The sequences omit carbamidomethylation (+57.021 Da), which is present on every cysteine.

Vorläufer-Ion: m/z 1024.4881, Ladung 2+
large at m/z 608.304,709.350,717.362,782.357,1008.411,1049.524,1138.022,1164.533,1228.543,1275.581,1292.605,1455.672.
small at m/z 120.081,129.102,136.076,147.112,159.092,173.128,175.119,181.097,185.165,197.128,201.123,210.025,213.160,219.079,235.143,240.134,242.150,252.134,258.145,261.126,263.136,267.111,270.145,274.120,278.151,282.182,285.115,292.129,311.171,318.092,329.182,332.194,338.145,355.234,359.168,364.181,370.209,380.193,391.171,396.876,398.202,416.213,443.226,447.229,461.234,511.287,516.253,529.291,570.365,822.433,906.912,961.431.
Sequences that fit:
* AGLSSLYQDGSM[+15.9949]LTFEGQK - 0.99
Elemental formula: C88H138N22O32S
Monoisotopic mass: 2046.9568 Da
Matched intensity: 53%
Backbone bonds with an ion: 11 of 18
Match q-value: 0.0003
Neutral mass: 2046.962 Da
Stretches of unproven order: A1-L3, Y7-Q8, D9-M12, G17-Q18
Assigned peaks: y1 (147.112) | y3 (332.194) | y4 (461.234) | y5 (608.304) | y6 (709.350) | y7 (822.433) | y11 (1228.543) | b3 (242.150) | b4 (329.182) | b5 (416.213) | b6 (529.291) | y1-18 (129.102) | y2-17 (258.145) | y4-18 (443.226) | y10-64 (1049.524) | y12-64 (1292.605) | y13-64 (1455.672) | b4-18 (311.171) | b5-18 (398.202) | b6-18 (511.287) | imm F (120.081) | imm Y (136.076)

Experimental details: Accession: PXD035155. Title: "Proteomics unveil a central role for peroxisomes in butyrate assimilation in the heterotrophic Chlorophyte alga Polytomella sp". The biological material was derived from Polytomella sp. SAG 198.80. Recorded for this sample: strain: SAG 198.80; material: cells; medium: HBP medium with butyrate (1 gC/L); time: exponential growth phase. The peptides come from proteins digested with trypsin. For these measurements the instrument was Q Exactive HF.